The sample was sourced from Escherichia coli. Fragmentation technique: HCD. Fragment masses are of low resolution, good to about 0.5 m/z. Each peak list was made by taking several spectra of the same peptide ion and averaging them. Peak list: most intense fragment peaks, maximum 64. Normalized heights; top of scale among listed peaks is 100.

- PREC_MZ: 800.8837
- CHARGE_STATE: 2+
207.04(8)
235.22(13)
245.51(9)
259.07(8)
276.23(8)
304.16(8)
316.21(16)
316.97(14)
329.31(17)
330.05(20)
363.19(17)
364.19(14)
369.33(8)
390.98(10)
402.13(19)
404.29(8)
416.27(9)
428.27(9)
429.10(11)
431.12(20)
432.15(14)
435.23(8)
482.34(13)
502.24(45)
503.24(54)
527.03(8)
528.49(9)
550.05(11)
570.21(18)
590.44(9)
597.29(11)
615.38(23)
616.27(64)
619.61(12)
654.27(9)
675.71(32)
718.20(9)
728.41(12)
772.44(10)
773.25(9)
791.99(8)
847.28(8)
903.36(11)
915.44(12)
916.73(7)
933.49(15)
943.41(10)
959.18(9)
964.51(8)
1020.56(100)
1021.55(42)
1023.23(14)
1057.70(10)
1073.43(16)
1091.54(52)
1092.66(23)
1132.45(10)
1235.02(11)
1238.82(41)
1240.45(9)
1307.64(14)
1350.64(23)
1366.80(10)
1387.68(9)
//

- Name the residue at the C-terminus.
  Lysine, symbol K.

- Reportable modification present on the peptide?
  The answer is no.

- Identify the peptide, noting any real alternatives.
  FSQFASDLDDATRK
Reliability: 0.99

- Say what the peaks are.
  - 1020.56: y9
- 1091.54: y10
- 1021.55: y9 13C
- 1238.82: y11
- 1092.66: y10 13C
- 363.19: b3
- 933.49: y8
- 482.34: a4
- 235.22: b2
- 915.44: y8-H2O
- 1366.80: y12
- 590.44: y5
- 207.04: a2
- 404.29: y3
- 791.99: precursor-H2O 2+